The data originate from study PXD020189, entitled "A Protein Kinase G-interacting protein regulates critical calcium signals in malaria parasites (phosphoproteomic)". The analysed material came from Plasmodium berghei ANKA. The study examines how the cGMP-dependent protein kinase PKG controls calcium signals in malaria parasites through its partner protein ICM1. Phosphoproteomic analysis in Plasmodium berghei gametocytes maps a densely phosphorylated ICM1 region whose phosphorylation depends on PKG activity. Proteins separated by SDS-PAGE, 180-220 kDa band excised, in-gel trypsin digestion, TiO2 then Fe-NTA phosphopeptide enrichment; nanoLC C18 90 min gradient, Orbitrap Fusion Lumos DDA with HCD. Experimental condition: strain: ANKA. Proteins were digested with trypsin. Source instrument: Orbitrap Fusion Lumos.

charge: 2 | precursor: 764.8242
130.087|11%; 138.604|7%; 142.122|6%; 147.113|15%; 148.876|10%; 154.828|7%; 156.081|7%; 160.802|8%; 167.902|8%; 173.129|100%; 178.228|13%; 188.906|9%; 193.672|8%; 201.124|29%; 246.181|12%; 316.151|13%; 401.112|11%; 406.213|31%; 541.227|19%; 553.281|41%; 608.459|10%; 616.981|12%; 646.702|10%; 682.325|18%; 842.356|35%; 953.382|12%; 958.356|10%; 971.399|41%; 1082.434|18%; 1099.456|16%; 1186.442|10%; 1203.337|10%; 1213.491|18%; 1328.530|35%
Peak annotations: {"147.113": "y(1)", "246.181": "y(2)", "406.213": "y(3)", "553.281": "y(4)", "682.325": "y(5)", "842.356": "y(6)", "971.399": "y(7)", "1099.456": "y(8)", "1213.491": "y(9)", "1328.530": "y(10)", "201.124": "b(2)", "316.151": "b(3)", "130.087": "y(1)-NH3", "953.382": "y(7)-H2O", "1082.434": "y(8)-NH3", "541.227": "b(5)-NH3", "958.356": "b(8)-H2O", "173.129": "a(2)"}
Putative IDs:
1) SIDNQEC(cam)EFC(cam)VK (prob. 0.99)
Chemical formula: C62H97N17O24S2
Precursor error: +0.3 ppm
Share of listed intensity explained: 77%
Protein's organism: Plasmodium berghei